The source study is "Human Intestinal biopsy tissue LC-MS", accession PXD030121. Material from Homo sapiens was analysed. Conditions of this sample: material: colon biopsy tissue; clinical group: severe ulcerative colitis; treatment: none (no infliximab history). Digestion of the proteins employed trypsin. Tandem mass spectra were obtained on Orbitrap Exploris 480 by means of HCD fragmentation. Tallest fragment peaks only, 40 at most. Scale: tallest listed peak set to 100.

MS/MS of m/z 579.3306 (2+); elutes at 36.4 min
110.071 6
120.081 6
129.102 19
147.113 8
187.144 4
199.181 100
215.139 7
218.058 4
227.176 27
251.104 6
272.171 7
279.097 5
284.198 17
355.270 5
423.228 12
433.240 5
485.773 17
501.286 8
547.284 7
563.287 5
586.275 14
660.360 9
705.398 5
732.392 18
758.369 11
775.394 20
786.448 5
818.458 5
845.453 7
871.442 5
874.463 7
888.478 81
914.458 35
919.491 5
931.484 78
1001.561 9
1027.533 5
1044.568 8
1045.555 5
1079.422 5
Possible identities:
* IIGVDINK(carb)DK [0.90]
Modifications: carbamylation on K8; Calculated monoisotopic mass: 1156.6452 Da; Error: +1.3 ppm; Bond coverage: 7 of 9; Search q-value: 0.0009; From protein: Alcohol dehydrogenase class-3 (ADH5, P11766); Location: 219-228; Precursor neutral mass: 1156.647 Da; Residues whose order the peaks leave open: D5-I6, K8-D9
Fragment ions: 199.181 = a2 | 931.484 = y8 | 914.458 = y8-NH3 | 227.176 = b2 | 775.394 = y6 | 129.102 = y1-H2O | 284.198 = b3 | 758.369 = y6-NH3 | 1044.568 = y9 | 147.113 = y1 | 547.284 = y4 | 874.463 = y7 | 1027.533 = y9-NH3 | 433.240 = y3